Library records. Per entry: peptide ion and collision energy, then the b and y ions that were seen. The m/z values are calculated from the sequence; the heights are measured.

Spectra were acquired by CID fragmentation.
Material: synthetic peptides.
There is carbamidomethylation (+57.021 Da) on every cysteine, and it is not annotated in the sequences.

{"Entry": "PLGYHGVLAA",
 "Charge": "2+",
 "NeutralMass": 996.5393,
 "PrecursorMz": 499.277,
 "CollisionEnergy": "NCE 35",
 "mz": [161.092,211.144,268.166,274.176,284.648,313.158,362.692,365.698,373.245,394.208,419.235,430.266,431.229,450.751,454.753,567.325,568.288,625.309,724.378,787.410,837.462,900.494,908.499],
 "intensity": [5,6,2,7,2,4,27,1,1,2,46,7,4,4,100,4,15,5,28,20,29,10,5],
 "label": ["y2","b2","b3","y3","b5++","b6++","b7++","y7++","y4","y8++","b8++","y5","b4","y9++","b9++","y6","b5","b6","b7","y8","b8","y9","b9"]}

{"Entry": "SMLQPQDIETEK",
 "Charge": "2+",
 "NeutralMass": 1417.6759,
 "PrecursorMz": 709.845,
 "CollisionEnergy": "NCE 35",
 "mz": [219.080,276.155,332.164,377.203,460.222,480.238,506.246,544.267,557.275,600.809,619.330,666.329,685.334,734.357,800.361,913.445,959.468,1042.487,1087.527,1143.535,1200.611,1272.578],
 "intensity": [11,1,11,3,29,1,9,2,2,4,6,11,3,3,7,4,100,3,11,1,12,2],
 "label": ["b2","y2","b3","y3","b4","y8++","y4","y9++","b5","y10++","y5","y11++","b6","y6","b7","b8","y8","b9","y9","b10","y10","b11"]}

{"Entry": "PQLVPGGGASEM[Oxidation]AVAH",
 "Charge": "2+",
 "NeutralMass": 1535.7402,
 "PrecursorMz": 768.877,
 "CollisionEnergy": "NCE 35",
 "mz": [226.119,339.203,438.271,535.324,550.245,760.329,888.388,945.409,1002.431,1099.484,1198.552,1310.641,1311.636,1381.678],
 "intensity": [6,22,32,1,3,2,2,3,2,100,5,2,5,3],
 "label": ["b2","b3","b4","b5","y12++","y7","y9","y10","y11","y12","y13","b14","y14","b15"]}